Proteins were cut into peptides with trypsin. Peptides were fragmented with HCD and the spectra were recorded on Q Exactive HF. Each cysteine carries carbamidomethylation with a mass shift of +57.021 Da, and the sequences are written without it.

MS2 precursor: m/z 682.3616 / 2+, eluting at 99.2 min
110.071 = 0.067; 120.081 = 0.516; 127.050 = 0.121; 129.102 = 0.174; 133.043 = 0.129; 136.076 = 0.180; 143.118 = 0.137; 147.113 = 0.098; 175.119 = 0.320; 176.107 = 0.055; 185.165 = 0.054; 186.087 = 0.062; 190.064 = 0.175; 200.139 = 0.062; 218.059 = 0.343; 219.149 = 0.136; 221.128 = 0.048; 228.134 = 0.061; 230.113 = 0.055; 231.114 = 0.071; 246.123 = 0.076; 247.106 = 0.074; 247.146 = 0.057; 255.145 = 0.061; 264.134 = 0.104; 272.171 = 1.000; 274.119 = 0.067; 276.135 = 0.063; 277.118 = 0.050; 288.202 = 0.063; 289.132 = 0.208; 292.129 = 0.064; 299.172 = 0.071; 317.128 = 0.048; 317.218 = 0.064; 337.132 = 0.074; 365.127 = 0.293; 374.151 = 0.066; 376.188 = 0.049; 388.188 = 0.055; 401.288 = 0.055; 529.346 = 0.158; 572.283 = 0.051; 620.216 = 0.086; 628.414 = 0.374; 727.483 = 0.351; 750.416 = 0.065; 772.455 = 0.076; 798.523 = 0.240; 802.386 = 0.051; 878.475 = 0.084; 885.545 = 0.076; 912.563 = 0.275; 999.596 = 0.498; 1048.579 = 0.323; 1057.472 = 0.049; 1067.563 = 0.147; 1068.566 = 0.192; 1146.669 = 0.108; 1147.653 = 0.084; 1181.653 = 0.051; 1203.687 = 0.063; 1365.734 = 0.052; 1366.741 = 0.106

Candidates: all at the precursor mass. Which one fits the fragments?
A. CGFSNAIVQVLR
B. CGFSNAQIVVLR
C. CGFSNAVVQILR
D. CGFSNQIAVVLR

Answer: C (CGFSNAVVQILR). b and y ions with a match: 10 for A, 10 for B, 13 for C and 9 for D.

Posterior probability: 0.99
What each peak is: F immonium (120.081) | y9 (999.596) | y5 (628.414) | y6 (727.483) | b2 (218.059) | y1 (175.119) | b3 (365.127) | y8 (912.563) | y7 (798.523) | a2 (190.064) | y4 (529.346) | a1 (133.043) | y10 (1146.669) | b6-17 (620.216) | a3 (337.132) | int GFS-18 (274.119) | int GFS (292.129) | y2 (288.202) | y11 (1203.687) | int VQ-28 (200.139) | int NA (186.087) | int VQ (228.134) | y3 (401.288)